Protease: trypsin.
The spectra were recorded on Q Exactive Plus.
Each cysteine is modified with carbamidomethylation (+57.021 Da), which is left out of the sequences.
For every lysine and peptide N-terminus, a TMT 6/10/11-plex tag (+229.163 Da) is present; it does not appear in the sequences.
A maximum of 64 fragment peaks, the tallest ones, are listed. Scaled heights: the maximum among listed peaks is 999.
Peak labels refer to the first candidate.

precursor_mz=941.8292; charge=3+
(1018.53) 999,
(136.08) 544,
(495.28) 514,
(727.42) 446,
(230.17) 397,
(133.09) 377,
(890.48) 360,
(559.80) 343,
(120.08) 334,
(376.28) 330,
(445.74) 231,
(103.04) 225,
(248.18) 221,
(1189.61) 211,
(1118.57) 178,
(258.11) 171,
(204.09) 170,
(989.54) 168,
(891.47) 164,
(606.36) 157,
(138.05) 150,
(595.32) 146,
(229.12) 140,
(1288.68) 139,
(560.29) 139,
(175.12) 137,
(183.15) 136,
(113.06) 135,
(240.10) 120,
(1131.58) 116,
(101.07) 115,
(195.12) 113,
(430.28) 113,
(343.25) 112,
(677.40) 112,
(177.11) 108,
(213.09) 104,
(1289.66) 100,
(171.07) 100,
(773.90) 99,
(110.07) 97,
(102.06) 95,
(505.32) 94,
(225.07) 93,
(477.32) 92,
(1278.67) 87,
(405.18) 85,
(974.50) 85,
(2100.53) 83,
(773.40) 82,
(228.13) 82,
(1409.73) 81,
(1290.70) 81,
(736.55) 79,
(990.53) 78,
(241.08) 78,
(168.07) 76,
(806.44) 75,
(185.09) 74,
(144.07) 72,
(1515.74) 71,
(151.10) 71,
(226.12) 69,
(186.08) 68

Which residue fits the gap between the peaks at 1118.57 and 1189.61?
For a gap of 71.04, the match is alanine (A), with residue mass 71.04.

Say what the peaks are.
1018.53 y7 | 136.08 Imm-Y | 727.42 b5 | 230.17 intact tag | 890.48 b6 | 120.08 Imm-F | 376.28 y1 | 1189.61 b9 | 1118.57 b8 | 989.54 b7 | 606.36 y3 | 1288.68 b10 | 1131.58 y8 | 101.07 Imm-Q | 430.28 b2 | 343.25 b1 | 677.40 y4 | 102.06 Imm-E | 505.32 y2 | 1278.67 y9 | 405.18 internal QEF | 806.44 y5

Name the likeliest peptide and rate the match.
LSPAEYVEAVQEFIPDEATEK
Match probability: 0.99

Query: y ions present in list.
y1, y2, y3, y4, y5, y7, y8 and y9.

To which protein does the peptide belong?
Secretoglobin family 2A member 2 (F6RVI6), residues 77 to 97.

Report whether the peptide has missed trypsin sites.
None were missed.

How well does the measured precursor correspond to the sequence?
Theory gives m/z 941.8283; the error is then +0.9 ppm.